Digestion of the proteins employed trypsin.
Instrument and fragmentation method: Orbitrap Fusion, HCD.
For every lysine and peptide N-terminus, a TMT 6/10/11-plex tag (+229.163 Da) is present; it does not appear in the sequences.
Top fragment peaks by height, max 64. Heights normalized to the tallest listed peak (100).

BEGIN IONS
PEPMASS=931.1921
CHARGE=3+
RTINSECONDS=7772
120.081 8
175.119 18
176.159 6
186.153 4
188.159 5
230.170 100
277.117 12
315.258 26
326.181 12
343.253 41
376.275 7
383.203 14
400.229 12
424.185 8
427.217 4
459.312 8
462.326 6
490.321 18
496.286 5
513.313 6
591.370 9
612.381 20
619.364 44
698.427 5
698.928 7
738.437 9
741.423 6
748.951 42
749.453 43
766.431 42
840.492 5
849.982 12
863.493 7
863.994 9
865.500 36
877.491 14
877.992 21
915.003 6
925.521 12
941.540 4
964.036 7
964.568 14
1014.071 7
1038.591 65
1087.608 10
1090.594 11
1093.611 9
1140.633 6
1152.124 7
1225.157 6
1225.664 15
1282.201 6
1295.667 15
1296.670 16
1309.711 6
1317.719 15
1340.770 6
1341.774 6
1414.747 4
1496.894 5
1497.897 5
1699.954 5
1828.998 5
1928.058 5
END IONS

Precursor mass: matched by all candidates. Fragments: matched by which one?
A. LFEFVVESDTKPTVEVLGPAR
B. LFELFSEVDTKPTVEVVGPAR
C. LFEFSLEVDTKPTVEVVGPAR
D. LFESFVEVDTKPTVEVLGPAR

A

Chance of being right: 99%
Peak labels: 230.170 intact tag, 1038.591 y10, 619.364 b3, 749.453 y12^2 13C, 748.951 y12^2, 766.431 b4, 343.253 b1, 865.500 b5, 315.258 a1, 877.992 b11^2 13C, 612.381 y6, 175.119 y1, 490.321 b2, 1296.670 b9 13C, 1295.667 b9, 1225.664 y20^2 13C, 877.491 b11^2, 383.203 y4-NH3, 964.568 b6, 849.982 y14^2, 925.521 p-NH3^3, 277.117 int(FE), 326.181 y3-NH3, 400.229 y4, 1090.594 b15^2, 1093.611 b7, 738.437 a4, 591.370 a3, 424.185 int(FEF), 459.312 int(TK), 120.081 Imm-F, 698.928 y11^2 13C, 964.036 y16^2, 741.423 y7, 513.313 y5, 462.326 a2, 1225.157 y20^2, 698.427 y11^2, 496.286 y5-NH3, 1497.897 y12 13C, 1496.894 y12, 840.492 y8, 427.217 int(PTVE), 941.540 y9